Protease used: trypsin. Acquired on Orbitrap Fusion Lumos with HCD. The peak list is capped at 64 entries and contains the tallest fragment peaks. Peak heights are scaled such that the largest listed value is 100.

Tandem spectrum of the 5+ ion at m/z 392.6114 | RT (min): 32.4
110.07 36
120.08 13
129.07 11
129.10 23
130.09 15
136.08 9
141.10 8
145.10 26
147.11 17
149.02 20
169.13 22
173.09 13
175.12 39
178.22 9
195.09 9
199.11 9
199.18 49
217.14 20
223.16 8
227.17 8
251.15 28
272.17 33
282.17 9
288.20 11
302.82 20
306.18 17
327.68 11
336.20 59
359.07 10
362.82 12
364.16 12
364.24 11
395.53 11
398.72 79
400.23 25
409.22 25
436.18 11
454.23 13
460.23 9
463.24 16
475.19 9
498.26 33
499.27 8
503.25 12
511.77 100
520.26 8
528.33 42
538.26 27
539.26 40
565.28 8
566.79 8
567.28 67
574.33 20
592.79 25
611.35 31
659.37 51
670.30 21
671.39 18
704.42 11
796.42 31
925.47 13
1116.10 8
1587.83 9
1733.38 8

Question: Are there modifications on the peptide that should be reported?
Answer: No.

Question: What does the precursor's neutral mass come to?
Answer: The calculation (m/z − 1.00728) × 5 returns 1958.021 Da.

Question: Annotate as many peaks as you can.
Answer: y1 at 175.12, y2 at 272.17, y3 at 400.23, y4 at 528.33, y5 at 659.37, y6 at 796.42, y6 2+ at 398.72, y7 at 925.47, y7 2+ at 463.24, y8 2+ at 511.77, b2 at 227.17, y7-H2O 2+ at 454.23, y8-NH3 2+ at 503.25, y9-H2O 2+ at 566.79, y9-NH3 2+ at 567.28, b7-H2O at 704.42, a2 at 199.18, int. HG at 195.09, int. LH-CO at 223.16, int. LH at 251.15, int. PEH at 364.16, int. ILH at 364.24, int. LHGT at 409.22, immonium H at 110.07

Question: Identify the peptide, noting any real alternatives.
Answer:
#1 LILHGTSSQPEHMKQPR | 0.99

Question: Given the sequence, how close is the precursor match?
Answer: The error is +2.5 ppm, given a calculated m/z of 392.6104.

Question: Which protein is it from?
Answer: Neuroendocrine convertase 1 (Pcsk1, P63239), residues 589 to 605.